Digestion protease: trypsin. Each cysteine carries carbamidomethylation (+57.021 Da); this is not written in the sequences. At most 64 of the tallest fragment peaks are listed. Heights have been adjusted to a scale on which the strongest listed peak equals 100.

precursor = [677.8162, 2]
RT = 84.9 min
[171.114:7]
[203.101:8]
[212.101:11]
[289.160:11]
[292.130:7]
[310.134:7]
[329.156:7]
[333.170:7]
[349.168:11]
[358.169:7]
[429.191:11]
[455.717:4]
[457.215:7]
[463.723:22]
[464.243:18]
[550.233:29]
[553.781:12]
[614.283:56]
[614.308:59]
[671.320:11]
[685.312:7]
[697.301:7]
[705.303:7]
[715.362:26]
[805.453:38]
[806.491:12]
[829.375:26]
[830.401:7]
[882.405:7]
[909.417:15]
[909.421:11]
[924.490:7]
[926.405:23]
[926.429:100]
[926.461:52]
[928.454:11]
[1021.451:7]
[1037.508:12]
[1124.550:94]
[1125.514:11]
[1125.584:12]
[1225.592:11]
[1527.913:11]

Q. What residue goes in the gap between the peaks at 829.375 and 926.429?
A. Observed difference: 97.054. Matching residue: proline (P). Residue mass: 97.053.

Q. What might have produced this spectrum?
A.
1) ETPTPNTPNNGGR 99%

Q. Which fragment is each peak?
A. a2 (203.101); internal PN (212.101); y3 (289.160); b3-H2O (310.134); y7-H2O^2+ (349.168); y7^2+ (358.169); b4 (429.191); y9^2+ (463.723); y11-H2O^2+ (553.781); y6 (614.308); y7 (715.362); y8 (829.375); y9-NH3 (909.417); y9 (926.429); y11 (1124.550); y12 (1225.592)

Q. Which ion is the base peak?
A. m/z 926.429 is y9: the last 9 residues (PNTPNNGGR), charge 1+.

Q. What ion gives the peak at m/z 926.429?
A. The peak at m/z 926.429 belongs to y9, i.e. the last 9 residues (PNTPNNGGR), charge 1+.

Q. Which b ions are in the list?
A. b4.

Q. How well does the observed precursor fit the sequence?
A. The m/z calculates to 677.8209, so the error is -7.0 ppm.